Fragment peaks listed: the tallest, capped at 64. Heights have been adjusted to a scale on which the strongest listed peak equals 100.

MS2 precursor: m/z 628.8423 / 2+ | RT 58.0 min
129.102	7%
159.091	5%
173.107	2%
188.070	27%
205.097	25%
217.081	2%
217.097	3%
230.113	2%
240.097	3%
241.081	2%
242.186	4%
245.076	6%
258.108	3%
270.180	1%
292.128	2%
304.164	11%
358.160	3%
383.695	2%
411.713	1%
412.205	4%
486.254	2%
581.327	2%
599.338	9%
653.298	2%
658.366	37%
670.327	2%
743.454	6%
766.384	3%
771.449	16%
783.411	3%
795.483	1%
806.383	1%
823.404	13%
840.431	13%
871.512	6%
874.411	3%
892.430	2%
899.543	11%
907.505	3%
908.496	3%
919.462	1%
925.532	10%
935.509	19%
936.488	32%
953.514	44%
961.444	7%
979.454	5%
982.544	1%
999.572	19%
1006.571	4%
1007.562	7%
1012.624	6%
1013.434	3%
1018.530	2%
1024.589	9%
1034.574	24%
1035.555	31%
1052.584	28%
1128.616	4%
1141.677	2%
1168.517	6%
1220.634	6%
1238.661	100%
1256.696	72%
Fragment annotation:
159.091 → immonium W
205.097 → y1+
230.113 → a2+
240.097 → b2-H2O+
241.081 → b2-NH3+
258.108 → b2+
270.180 → int. GLV
304.164 → y2+
383.695 → b6-NH3++
411.713 → b7-H2O++
412.205 → b7-NH3++
653.298 → b5-NH3+
670.327 → b5+
743.454 → y6+
766.384 → b6-NH3+
783.411 → b6+
823.404 → b7-NH3+
840.431 → b7+
871.512 → y7+
935.509 → b8-H2O+
936.488 → b8-NH3+
953.514 → b8+
982.544 → y8-NH3+
999.572 → y8+
1024.589 → a9+
1034.574 → b9-H2O+
1035.555 → b9-NH3+
1052.584 → b9+
1128.616 → y9+
Putative IDs: {"QEQQRLGLVW": "high, 99%"}
Molecular formula: C56H89N17O16 | Monoisotopic mass: 1255.6673 Da | Precursor mass error: +2.2 ppm | Matched intensity: 46% | Bonds covered: 9 of 9 | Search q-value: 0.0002 | Protein: Laminin subunit alpha-5 (LAMA5, O15230) | Organism: Homo sapiens | Stretches of unproven order: none
Likely co-fragmented peptide: DELKIPIRSW, charge 2, m/z 628.85; its peaks: b2+ 245.076, y2+ 292.128, b3+ 358.160, b4+ 486.254, b5+ 599.338, y5+ 658.366, y6+ 771.449, y7+ 899.543, y8+ 1012.624, y9+ 1141.677

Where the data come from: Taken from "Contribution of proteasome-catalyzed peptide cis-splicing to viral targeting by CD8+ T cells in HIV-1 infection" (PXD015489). Species: Homo sapiens. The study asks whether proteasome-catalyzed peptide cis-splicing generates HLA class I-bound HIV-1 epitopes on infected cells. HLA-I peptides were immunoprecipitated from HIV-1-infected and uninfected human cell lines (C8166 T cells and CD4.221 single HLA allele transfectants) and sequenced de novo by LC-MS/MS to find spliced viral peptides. Experimental condition: strain: C8166; material: T cell line cells; treatment: HIV-1 IIIB infection; extract: HLA class I-bound peptides (W6/32 immunoprecipitation). Enzyme field: none; sample not digested. Acquisition instrument: Orbitrap Fusion Lumos.